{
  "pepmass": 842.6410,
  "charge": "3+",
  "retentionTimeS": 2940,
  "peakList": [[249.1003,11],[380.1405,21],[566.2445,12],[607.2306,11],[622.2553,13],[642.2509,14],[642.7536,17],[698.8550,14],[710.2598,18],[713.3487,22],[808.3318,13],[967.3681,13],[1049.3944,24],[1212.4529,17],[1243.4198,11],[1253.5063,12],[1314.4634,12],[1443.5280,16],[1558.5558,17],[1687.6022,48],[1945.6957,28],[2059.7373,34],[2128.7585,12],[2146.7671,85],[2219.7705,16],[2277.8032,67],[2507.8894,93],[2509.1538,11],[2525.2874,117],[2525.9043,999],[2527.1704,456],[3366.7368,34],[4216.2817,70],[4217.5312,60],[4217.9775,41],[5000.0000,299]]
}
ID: [-17.0265]-QHMSNEMAHYAC[+57.0215]DC[+57.0215]WDAEC[+57.0215]K
Estimated confidence: secure
Mods: cyclisation to pyroglutamate on the N-terminus, carbamidomethylation on C12, carbamidomethylation on C14 and carbamidomethylation on C19 | Formula: C102H144N30O36S5 | Calculated monoisotopic mass: 2524.8963 Da | Precursor error: +1.9 ppm | Bonds covered: 13 of 19 | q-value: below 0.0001
Peaks accounted for:
m/z 249.1003: b2
m/z 380.1405: b3
m/z 622.2553: y5
m/z 642.2509: b11++
m/z 642.7536: b11++ isotope
m/z 710.2598: b6
m/z 808.3318: y6
m/z 1049.3944: b9
m/z 1212.4529: b10
m/z 1243.4198: y9
m/z 1314.4634: y10
m/z 1443.5280: b12
m/z 1558.5558: b13
m/z 1945.6957: y15
m/z 2059.7373: y16
m/z 2128.7585: y17-H2O
m/z 2146.7671: y17
m/z 2219.7705: b18
m/z 2277.8032: y18
m/z 2525.9043: precursor

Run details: organism=Adineta vaga. The sample: material: whole animal soluble protein extract. Peptides were generated by digestion with trypsin. Which instrument? timsTOF Pro.